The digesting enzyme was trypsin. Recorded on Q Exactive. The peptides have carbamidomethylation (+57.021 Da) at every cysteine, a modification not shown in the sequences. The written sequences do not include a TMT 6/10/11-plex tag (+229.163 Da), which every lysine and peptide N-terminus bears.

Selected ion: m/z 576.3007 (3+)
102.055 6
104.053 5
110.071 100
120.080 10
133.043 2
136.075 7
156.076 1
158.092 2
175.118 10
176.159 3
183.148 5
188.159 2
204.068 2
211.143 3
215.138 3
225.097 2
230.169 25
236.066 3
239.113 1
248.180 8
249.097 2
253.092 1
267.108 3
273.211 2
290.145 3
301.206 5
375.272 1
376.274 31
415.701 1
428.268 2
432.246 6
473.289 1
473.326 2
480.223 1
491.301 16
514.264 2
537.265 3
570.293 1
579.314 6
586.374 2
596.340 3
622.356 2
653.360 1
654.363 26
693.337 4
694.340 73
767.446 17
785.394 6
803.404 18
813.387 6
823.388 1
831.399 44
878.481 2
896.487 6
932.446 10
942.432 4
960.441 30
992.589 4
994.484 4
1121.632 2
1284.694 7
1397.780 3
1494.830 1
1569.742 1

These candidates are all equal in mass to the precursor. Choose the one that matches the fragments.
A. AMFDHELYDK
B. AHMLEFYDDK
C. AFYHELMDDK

Candidate A. Matching the b and y ions to the spectrum gives 12 for A, 3 for B and 3 for C.

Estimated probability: 99%
Peak annotations:
102.055: imm E
104.053: imm M
110.071: imm H
120.080: imm F
136.075: imm Y
225.097: internal-DH-CO
230.169: intact tag
239.113: internal-HE-CO
249.097: internal-HE-H2O
253.092: internal-DH
267.108: internal-HE
273.211: a1
301.206: b1
376.274: y1
432.246: b2
473.289: y2-H2O
491.301: y2
537.265: b7 2+
570.293: precursor-H2O 3+
579.314: b3
654.363: y3
694.340: b4
767.446: y4
803.404: a5
813.387: b5-H2O
831.399: b5
878.481: y5-H2O
896.487: y5
932.446: a6
942.432: b6-H2O
960.441: b6